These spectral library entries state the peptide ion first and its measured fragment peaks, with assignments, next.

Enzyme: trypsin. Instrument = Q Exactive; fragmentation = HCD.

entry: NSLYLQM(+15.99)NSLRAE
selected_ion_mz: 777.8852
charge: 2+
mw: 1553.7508
msms:
  118.367: 5
  120.081: 5
  136.067: 5
  136.076: 43  # Imm-Y
  143.775: 5
  157.061: 9
  173.128: 7
  174.088: 17  # a2
  184.072: 16  # b2-H2O
  185.227: 8
  202.083: 54  # b2
  215.591: 7
  238.121: 13
  249.160: 27  # internal LY-CO
  277.155: 11  # internal LY
  279.145: 10
  282.781: 8
  287.171: 22  # a3
  297.157: 53  # b3-H2O
  298.142: 13  # b3-NH3
  315.167: 100  # b3
  325.752: 10
  375.199: 32  # y3
  424.603: 10
  462.216: 10
  488.284: 22  # y4
  575.316: 16  # y5
  595.330: 10
  689.359: 34  # y6
  739.364: 12
  739.569: 20
  772.398: 52  # y7-CH4SO
  815.414: 13
  836.389: 18  # y7
  883.434: 21
  900.454: 79  # y8-CH4SO
  929.887: 13
  964.452: 29  # y8
  1013.538: 83  # y9-CH4SO
  1077.535: 29  # y9
  1083.483: 13
  1176.615: 46
Assignment confidence: 0.99